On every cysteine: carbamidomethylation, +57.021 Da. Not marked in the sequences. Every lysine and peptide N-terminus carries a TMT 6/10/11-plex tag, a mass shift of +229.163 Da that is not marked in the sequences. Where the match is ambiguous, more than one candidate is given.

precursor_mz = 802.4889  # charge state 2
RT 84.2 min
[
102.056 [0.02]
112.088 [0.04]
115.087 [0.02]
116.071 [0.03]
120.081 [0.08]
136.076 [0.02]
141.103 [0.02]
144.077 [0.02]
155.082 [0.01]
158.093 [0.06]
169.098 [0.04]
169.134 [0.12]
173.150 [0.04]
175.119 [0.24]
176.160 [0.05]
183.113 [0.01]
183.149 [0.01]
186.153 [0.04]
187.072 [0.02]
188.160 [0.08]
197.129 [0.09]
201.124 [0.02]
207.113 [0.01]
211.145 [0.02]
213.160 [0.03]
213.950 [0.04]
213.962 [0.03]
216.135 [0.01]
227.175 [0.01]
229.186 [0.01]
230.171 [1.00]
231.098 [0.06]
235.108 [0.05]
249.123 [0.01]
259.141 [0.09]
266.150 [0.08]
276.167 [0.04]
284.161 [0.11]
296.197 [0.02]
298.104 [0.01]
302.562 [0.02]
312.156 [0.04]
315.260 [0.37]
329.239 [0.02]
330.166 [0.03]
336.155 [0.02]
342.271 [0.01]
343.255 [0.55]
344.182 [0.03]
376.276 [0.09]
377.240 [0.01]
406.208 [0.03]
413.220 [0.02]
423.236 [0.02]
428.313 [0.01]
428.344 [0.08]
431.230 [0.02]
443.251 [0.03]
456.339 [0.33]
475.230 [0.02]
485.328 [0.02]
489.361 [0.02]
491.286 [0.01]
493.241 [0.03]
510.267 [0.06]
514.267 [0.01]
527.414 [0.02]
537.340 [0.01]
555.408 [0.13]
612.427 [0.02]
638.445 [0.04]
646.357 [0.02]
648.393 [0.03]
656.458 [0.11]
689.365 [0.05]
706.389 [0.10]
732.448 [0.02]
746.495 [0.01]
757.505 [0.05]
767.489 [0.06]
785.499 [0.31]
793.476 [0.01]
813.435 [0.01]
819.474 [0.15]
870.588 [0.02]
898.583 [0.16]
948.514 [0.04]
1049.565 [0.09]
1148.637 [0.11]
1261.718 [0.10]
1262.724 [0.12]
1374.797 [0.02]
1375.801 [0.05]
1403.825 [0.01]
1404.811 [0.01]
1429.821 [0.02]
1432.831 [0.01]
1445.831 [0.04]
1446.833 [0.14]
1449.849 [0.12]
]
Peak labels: {"102.056": "imm. E", "112.088": "imm. R-NH3", "120.081": "imm. F", "158.093": "y1-NH3", "169.134": "int PV-CO", "175.119": "y1", "183.113": "int VT-H2O", "183.149": "int LP-CO", "197.129": "int PV", "201.124": "int VT", "207.113": "int SF-CO", "211.145": "int LP", "213.160": "int IV", "230.171": "whole tag", "231.098": "int TE", "235.108": "int SF", "249.123": "int FT", "259.141": "y2-NH3", "266.150": "int PVS-H2O", "276.167": "y2", "284.161": "int PVS", "312.156": "int VTE-H2O", "315.260": "a1", "330.166": "int VTE", "336.155": "int SFT", "343.255": "b1", "344.182": "int TEL", "406.208": "y3-NH3", "423.236": "y3", "428.344": "a2", "431.230": "int PVSF", "443.251": "int IVTE", "456.339": "b2", "493.241": "y4-NH3", "510.267": "y4", "527.414": "a3", "555.408": "b3", "638.445": "b4-H2O", "656.458": "b4", "689.365": "y6-NH3", "706.389": "y6", "757.505": "a5", "767.489": "b5-H2O", "785.499": "b5", "793.476": "prec-H2O++", "819.474": "y7", "870.588": "a6", "898.583": "b6", "948.514": "y8", "1049.565": "y9", "1148.637": "y10", "1261.718": "y11", "1262.724": "y11 isotope"}
Candidate sequences:
  LIVTELPVSFTR | confident
Molecular formula: C72[13C]4H127N16[15N]O20
Mass error: +5.3 ppm
Matched intensity: 81%
Species: Mus musculus
Precursor neutral mass: 1602.963 Da

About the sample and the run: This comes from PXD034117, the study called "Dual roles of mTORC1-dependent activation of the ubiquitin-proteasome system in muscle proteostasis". Biological source: Mus musculus. Recorded for this sample: material: skeletal muscle. The peptides result from digestion with trypsin. The spectra were recorded on Q Exactive HF.